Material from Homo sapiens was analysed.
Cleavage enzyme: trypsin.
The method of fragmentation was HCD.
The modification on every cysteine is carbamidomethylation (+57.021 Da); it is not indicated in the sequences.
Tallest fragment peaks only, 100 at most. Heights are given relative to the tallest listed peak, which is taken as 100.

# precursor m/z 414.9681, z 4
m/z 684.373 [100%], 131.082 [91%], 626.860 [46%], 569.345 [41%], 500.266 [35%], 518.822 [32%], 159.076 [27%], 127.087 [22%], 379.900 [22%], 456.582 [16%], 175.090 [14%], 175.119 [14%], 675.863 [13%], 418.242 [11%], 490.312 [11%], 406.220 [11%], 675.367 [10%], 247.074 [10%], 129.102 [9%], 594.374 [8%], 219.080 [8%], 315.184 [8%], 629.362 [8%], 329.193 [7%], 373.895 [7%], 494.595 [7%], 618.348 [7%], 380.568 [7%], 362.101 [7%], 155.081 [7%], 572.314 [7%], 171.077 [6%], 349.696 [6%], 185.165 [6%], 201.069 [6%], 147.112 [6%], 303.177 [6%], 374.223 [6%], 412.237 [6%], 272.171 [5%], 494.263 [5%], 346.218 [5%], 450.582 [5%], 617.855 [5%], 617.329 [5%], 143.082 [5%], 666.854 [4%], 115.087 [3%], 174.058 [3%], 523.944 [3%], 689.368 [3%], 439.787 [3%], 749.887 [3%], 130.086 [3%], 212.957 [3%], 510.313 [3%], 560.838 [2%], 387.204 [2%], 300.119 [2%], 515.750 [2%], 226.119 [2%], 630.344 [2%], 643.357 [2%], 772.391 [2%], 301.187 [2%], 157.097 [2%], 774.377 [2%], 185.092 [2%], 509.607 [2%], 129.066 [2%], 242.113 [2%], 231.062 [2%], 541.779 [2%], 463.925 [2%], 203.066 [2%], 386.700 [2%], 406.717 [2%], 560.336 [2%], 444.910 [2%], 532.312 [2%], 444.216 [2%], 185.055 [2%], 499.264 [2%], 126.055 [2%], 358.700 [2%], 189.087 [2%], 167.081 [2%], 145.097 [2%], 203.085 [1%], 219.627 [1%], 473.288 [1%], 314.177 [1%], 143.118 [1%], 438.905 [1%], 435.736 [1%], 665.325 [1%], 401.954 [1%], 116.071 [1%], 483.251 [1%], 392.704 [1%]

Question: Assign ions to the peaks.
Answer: y_1 +R (175.119), y_2 +P (272.171), y_5 +PPK (594.374), y_7++ +KR (439.787), y_8++ +T (490.312), y_9++ +G (518.822), y_9+++ (346.218), y_10++ +T (569.345), y_10+++ (379.900), y_11++ +D (626.860), y_11+++ (418.242), y_12++ +D (684.373), y_12+++ (456.582), y_13++ +M (749.887), y_13+++ (500.266), y_14+++ +A (523.944), b_2 +SA (159.076), y_9-NH3++ (510.313), y_10-H2O++ (560.336), y_10-NH3++ (560.838), y_11-H2O++ (617.855), y_11-NH3++ (618.348), y_12-H2O++ (675.367), y_12-NH3++ (675.863), a_2 (131.082), AM-CO internal (175.090), DD-CO internal (203.066), AM internal (203.085), MD-CO internal (219.080), DD internal (231.062), MD internal (247.074), MDD internal (362.101)

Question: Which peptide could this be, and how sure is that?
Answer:
- SAMDDTGTKRPPKPR: very strong, 99%

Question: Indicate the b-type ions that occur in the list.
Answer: b2.